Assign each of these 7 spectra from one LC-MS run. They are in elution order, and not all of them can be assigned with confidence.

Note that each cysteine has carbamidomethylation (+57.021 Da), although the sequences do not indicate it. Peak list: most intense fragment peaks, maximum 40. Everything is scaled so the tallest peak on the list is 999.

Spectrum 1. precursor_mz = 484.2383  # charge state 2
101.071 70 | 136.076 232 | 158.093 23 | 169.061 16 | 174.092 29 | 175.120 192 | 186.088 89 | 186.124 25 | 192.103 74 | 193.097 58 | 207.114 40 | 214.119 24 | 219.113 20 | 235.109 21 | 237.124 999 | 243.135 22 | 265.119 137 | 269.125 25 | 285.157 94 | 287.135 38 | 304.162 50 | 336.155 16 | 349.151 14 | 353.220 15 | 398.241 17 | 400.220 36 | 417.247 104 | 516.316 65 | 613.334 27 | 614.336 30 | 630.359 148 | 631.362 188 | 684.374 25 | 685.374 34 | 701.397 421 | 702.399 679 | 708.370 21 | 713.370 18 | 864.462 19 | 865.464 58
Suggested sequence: VCSEVAFR (speculative); alternatively GGATDGLGYR at M+1 (speculative)
Labelled peaks, assuming the first: y1 175.120; y6 708.370; y1-NH3 158.093

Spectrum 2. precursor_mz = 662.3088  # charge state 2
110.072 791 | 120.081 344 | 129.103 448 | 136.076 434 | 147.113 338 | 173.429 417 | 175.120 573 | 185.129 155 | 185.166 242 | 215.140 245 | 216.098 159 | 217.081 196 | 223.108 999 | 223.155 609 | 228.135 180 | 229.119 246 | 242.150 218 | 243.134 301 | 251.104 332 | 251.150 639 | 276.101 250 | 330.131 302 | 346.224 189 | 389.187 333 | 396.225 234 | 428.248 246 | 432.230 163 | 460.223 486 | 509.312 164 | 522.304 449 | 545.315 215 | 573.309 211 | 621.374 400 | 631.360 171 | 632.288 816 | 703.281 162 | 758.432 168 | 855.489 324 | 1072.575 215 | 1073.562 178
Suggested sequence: SYVDNLPSGDEK (tentative)
Labelled peaks: y1 147.113; y6 632.288; b2 251.104; y1-H2O 129.103; a2 223.108; immonium Y 136.076

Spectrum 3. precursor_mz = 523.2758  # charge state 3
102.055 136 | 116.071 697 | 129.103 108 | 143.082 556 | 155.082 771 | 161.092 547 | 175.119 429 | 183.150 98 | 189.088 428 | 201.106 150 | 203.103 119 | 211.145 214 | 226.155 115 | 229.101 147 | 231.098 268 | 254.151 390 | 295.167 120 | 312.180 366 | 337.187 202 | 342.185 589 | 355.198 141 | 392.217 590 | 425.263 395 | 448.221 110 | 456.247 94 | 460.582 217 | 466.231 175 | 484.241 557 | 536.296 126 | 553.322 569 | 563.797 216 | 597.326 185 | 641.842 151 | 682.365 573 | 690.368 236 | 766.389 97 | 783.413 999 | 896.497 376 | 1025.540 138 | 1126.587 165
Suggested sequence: STPGVTEITEQLHR (firm)
Chemical formula: C66H110N20O24
Bond coverage: 11 of 13
Labelled peaks: y1 175.119; y2 312.180; y3 425.263; y4 553.322; y5 682.365; y6 783.413; y7 896.497; y8 1025.540; y9 1126.587; y9++ 563.797; y11++ 641.842; y12++ 690.368; y12+++ 460.582; b2 189.088; y4-NH3 536.296; y6-NH3 766.389; a2 161.092; int PG 155.082; int TE-CO 203.103; int TE 231.098; int PGV 254.151; int TPGV 355.198; int PGVTE 484.241; int PGVTEI 597.326; immonium E 102.055

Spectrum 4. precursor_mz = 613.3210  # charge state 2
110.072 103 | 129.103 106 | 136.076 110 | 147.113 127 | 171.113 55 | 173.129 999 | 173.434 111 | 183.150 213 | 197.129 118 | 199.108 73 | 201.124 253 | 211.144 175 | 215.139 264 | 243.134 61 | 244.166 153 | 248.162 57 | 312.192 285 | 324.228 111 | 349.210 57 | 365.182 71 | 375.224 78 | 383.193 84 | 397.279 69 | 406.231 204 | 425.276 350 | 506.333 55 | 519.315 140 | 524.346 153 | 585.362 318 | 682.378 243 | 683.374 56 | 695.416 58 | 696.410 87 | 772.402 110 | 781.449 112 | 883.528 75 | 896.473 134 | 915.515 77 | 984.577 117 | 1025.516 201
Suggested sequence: SLEDVYLGTTK (firm)
Chemical formula: C54H88N12O20
Bond coverage: 9 of 10
Protein: Chaperone protein dnaJ 2 (ATJ2, P42825)
Species: Arabidopsis thaliana
Labelled peaks: y1 147.113; y2 248.162; y3 349.210; y4 406.231; y5 519.315; y6 682.378; y7 781.449; y8 896.473; y9 1025.516; b2 201.124; y1-H2O 129.103; a2 173.129; int LG 171.113; int LE-CO 215.139; int LE 243.134; immonium Y 136.076

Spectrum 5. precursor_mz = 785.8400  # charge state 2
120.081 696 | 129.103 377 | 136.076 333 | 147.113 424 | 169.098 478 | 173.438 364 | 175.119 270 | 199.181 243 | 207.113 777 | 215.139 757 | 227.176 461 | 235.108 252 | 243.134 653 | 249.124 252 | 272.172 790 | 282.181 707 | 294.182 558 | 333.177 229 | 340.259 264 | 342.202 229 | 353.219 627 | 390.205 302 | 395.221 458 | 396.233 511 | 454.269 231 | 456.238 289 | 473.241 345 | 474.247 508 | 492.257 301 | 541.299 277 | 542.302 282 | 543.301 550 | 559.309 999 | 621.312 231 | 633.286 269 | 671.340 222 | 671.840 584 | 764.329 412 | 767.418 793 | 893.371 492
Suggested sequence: SFENSLEMAEEER (good)
Chemical formula: C64H99N17O27S
Bond coverage: 5 of 12
Labelled peaks: y1 175.119; y5 633.286; y6 764.329; y7 893.371; b2 235.108; a2 207.113; immonium F 120.081

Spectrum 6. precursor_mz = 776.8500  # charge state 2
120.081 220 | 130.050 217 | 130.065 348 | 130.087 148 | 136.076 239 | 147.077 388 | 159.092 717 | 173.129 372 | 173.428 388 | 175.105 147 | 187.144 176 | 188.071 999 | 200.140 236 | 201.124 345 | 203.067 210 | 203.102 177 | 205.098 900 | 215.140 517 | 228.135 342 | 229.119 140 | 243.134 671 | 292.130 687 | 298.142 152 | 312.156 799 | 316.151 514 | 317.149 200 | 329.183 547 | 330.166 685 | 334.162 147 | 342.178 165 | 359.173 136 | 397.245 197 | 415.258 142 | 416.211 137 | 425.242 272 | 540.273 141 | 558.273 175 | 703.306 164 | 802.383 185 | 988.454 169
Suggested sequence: TTNVEKEDAWSSW (firm)
Chemical formula: C68H97N17O25
Bond coverage: 7 of 12
Labelled peaks: y1 205.098; y2 292.130; b2 203.102; b3 317.149; b4 416.211; b7 802.383; b9 988.454; a2 175.105; immonium W 159.092

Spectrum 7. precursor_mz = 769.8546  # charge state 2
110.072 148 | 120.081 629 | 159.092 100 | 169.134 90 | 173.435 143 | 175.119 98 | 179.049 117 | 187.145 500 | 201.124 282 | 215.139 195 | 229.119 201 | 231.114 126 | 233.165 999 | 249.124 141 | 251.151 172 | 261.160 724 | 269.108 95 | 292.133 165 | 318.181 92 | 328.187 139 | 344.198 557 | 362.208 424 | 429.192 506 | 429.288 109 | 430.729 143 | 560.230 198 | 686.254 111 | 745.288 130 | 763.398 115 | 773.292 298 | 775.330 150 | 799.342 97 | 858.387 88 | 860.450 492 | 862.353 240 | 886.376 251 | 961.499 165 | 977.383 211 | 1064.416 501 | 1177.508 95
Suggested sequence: LFTLSDSSQMHIC (firm)
Chemical formula: C65H103N17O22S2
Bond coverage: 10 of 12
Labelled peaks: y1 179.049; y2 292.133; y3 429.192; y4 560.230; y6 775.330; y7 862.353; y8 977.383; y9 1064.416; y10 1177.508; b2 261.160; b3 362.208; b3-H2O 344.198; a2 233.165; int TL-CO 187.145; int LS 201.124; int TL 215.139; int FT-H2O 231.114; int FT 249.124; int HI 251.151; int MH 269.108; immonium H 110.072; immonium F 120.081

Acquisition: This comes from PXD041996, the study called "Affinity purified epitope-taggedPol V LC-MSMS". Taxon: Arabidopsis thaliana. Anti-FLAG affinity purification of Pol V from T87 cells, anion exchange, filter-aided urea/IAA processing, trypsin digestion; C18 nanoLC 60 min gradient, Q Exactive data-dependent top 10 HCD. Conditions of this sample: strain: T87 cell line; material: cultured cells; genotype: stably expressing 3xFLAG-10xHis-NRPE1 and GFP; extract: anti-FLAG affinity purified Pol V complex; medium: JPL3 medium. Digested with trypsin. For these measurements the instrument was Q Exactive and fragmentation was done by HCD.